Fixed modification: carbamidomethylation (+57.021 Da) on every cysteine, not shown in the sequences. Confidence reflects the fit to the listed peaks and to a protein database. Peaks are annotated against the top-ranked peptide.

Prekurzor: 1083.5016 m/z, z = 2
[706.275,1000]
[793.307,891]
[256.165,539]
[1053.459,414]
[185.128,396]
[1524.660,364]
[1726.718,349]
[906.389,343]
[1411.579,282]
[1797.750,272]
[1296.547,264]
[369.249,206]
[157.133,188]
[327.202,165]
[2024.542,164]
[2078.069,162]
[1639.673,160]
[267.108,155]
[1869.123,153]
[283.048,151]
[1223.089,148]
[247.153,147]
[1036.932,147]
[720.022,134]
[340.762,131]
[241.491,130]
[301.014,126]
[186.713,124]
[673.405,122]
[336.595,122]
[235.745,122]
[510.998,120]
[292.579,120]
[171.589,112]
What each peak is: y(6) = 706.275, y(7) +S = 793.307, y(8) +I = 906.389, y(9) +F = 1053.459, y(11) +DQ = 1296.547, y(12) +D = 1411.579, y(13) +L = 1524.660, y(14) +D = 1639.673, y(15) +S = 1726.718, y(16) +A = 1797.750, b(2) +AI = 185.128, b(3) +A = 256.165, b(4) +I = 369.249, a(2) = 157.133
Interpretation: AIAIASDLDDQFISPCGGCR
Chance of being right: 0.99
Mods: only the fixed ones
Precursor error: +0.2 ppm
Explained intensity: 67%
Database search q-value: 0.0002
From protein: Cytidine deaminase (CDA, A0A671WMM7)
Position in protein: 95-114
Organism: Sparus aurata
Order taken from the database: A1-I2, D10-Q11, P15-R20

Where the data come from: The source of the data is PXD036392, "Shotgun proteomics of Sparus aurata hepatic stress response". The sample originates from Sparus aurata. Experimental condition: material: liver; trial: net handling; time: 45 days. Digestion of the proteins employed trypsin. Tandem mass spectra were obtained on Q Exactive.